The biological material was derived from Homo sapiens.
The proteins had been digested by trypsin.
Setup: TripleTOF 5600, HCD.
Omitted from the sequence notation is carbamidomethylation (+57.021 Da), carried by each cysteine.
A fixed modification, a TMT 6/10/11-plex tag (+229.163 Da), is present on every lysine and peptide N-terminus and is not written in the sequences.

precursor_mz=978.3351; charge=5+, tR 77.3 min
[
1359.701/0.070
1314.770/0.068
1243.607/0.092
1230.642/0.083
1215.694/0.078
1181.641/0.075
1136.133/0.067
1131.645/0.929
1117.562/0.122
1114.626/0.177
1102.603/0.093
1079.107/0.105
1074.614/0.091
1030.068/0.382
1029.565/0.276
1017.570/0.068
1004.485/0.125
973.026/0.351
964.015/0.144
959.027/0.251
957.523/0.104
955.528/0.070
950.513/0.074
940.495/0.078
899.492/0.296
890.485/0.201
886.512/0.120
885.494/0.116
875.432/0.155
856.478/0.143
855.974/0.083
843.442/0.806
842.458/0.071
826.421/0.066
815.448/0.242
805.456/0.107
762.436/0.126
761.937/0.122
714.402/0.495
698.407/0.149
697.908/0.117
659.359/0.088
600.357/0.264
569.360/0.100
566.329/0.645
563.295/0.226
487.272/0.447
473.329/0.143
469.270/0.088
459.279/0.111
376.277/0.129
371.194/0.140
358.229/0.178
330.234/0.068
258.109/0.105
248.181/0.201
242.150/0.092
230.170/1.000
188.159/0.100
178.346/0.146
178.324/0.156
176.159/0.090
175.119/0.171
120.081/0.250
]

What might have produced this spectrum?
QELNEPPKQSTSFLVLQEILESEEKGDPNKPSGFR - 99%

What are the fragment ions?
mz,ion
175.119,y1
563.295,y5
1131.645,y8
566.329,y8^2+
358.229,b1
487.272,b2
600.357,b3
714.402,b4
843.442,b5
940.495,b6
697.908,b8^2+
761.937,b9^2+
805.456,b10^2+
855.974,b11^2+
899.492,b12^2+
973.026,b13^2+
1029.565,b14^2+
1079.107,b15^2+
1017.570,y7-NH3
1114.626,y8-NH3
826.421,b5-NH3
890.485,b12-H2O^2+
964.015,b13-H2O^2+
330.234,a1
459.279,a2
815.448,a5
242.150,internal LQ
258.109,internal QE
371.194,internal LQE
569.360,internal PNK
659.359,internal EKGD
120.081,immonium F
230.170,whole tag
698.407,b8^2+ isotope
762.436,b9^2+ isotope
856.478,b11^2+ isotope
1030.068,b14^2+ isotope

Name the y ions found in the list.
y1, y5 and y8.

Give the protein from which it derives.
PDZ and LIM domain protein 1 (PDLIM1, O00151), residues 204 to 238.